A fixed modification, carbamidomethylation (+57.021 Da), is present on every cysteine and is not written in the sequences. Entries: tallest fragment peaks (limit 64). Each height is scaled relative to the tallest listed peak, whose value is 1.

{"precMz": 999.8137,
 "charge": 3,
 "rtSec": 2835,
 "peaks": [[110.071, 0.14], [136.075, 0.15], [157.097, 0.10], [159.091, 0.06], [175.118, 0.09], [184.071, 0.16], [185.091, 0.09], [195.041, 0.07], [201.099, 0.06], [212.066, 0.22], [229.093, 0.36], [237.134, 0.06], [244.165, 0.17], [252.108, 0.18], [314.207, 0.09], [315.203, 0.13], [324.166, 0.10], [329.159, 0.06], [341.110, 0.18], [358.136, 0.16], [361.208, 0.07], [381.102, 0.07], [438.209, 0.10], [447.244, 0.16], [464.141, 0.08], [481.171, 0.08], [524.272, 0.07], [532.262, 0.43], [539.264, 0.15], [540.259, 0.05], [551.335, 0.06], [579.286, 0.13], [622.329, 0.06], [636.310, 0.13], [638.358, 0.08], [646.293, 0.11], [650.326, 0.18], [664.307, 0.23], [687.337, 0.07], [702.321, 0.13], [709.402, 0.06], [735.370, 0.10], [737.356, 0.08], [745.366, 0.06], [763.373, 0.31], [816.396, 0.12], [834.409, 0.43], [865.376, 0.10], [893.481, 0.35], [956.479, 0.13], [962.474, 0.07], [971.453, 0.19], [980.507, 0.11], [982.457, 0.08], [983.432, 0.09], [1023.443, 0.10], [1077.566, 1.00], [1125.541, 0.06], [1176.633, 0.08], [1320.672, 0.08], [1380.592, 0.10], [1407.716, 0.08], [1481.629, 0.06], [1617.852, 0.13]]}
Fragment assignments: 244.165 (y2 +PK); 315.203 (y3 +A); 551.335 (y5 +HV); 638.358 (y6 +S); 709.402 (y7 +A); 893.481 (y9 +PS); 447.244 (y9(2+)); 980.507 (y10 +S); 1077.566 (y11 +P); 1176.633 (y12 +V); 1320.672 (y14 +GS); 1407.716 (y15 +S); 1617.852 (y17 +PL); 229.093 (b2 +NN); 358.136 (b3 +E); 1380.592 (b12); 212.066 (b2-NH3); 341.110 (b3-NH3); 201.099 (a2); 157.097 (int. PS-CO); 185.091 (int. PS); 237.134 (int. VH); 252.108 (int. HN); 324.166 (int. SVH); 438.209 (int. SVHN); 579.286 (int. PSASHV); 110.071 (imm H); 136.075 (imm Y)
First choice: NNEGTYYTSVHNPLSGSVPSPSASHVAPK 99%
Monoisotopic mass: 2996.4264 Da
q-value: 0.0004
Precursor neutral mass: 2996.419 Da
Order taken from the database: G4-N12, P13-L14, G16-S17, P21-S22, H25-V26, P28-K29

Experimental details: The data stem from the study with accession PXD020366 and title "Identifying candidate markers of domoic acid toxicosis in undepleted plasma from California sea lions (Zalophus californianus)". Species: Zalophus californianus. Experimental condition: material: plasma, undepleted. Enzyme used for proteolysis: trypsin. The mass spectrometer was Orbitrap Fusion Lumos.